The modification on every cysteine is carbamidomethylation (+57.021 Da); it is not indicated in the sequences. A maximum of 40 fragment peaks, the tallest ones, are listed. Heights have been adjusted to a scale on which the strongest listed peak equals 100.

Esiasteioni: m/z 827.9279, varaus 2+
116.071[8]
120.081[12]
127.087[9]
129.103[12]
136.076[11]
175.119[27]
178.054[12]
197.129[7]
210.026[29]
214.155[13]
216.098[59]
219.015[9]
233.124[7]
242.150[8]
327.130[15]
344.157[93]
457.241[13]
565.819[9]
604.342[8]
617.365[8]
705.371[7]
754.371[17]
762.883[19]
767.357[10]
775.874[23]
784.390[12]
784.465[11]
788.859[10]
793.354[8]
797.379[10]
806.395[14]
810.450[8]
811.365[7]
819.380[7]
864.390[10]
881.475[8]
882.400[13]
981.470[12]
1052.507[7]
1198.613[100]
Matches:
  SQQIPGYTYGTAAVAK	0.90
Modifications: none
Monoisotopic mass: 1653.8362 Da
Precursor mass error: +3.0 ppm
Share of listed intensity explained: 50%
From protein: Protogloblin ApPgb (NITINOP_1476, A0A0S4KPT6)
Organism: Candidatus Nitrospira
Residues the ladder does not order: S1-Q2, P5-Y7, T8-Y9, G10-K16
Matched peaks:
116.071[8] unknown
120.081[12] unknown
127.087[9] unknown
129.103[12] y1-H2O+
136.076[11] imm Y
175.119[27] unknown
178.054[12] unknown
197.129[7] unknown
210.026[29] unknown
214.155[13] internal QI-CO
216.098[59] b2+
219.015[9] unknown
233.124[7] unknown
242.150[8] internal QI
327.130[15] b3-NH3+
344.157[93] b3+
457.241[13] b4+
565.819[9] unknown
604.342[8] unknown
617.365[8] y7+
705.371[7] unknown
754.371[17] unknown
762.883[19] unknown
767.357[10] unknown
775.874[23] unknown
784.390[12] unknown
784.465[11] unknown
788.859[10] unknown
793.354[8] unknown
797.379[10] unknown
806.395[14] unknown
810.450[8] unknown
811.365[7] unknown
819.380[7] unknown
864.390[10] unknown
881.475[8] y9+
882.400[13] unknown
981.470[12] unknown
1052.507[7] unknown
1198.613[100] y12+

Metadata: Origin (species): Candidatus Nitrospira inopinata. Proteomics of the comammox bacterium Nitrospira inopinata grown on guanidine or ammonium as sole substrate. The design compares protein expression between the two substrate treatments, with replicate cultures. The enzyme used for digestion was trypsin. Acquisition details: instrument Q Exactive HF, fragmentation HCD.